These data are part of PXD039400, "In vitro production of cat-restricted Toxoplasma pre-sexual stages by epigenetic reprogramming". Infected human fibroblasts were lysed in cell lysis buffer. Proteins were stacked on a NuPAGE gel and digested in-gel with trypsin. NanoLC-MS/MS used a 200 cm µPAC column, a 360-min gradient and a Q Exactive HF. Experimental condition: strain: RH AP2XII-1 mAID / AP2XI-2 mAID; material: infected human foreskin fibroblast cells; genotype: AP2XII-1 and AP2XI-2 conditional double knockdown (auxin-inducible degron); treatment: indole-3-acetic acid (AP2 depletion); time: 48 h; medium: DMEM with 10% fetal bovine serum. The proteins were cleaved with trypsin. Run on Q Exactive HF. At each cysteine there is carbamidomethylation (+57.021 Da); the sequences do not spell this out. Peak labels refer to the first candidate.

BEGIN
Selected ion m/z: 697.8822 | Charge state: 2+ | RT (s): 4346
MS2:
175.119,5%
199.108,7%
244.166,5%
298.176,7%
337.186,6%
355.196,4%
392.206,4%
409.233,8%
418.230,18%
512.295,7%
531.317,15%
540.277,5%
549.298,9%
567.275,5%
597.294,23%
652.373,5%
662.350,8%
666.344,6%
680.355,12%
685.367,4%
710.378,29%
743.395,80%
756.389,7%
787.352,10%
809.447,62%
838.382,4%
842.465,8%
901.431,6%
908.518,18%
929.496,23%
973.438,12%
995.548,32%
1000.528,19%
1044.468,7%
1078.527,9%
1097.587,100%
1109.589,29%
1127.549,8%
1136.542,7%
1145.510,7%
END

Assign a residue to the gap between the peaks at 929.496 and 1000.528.
gap=71.032; residue=alanine (A); residue mass=71.037

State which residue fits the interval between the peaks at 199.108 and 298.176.
With a residue mass of 99.068, valine (V) matches the gap of 99.068.

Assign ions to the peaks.
* 199.108 = b2
* 298.176 = b3
* 355.196 = internal VPAS
* 418.230 = y4
* 531.317 = y5
* 549.298 = y11++
* 567.275 = internal PASVPD
* 652.373 = b7
* 743.395 = y7
* 842.465 = y8
* 929.496 = y9
* 1000.528 = y10
* 1097.587 = y11

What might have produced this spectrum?
TPVPASVPDLPSSK (confident)
Likely interfering peptide: EGVNSVVIGMPHR (2+), giving y1 175.119, y3 409.233, y5 597.294, y6 710.378, y7 809.447, y8 908.518, y9 995.548, y10 1109.589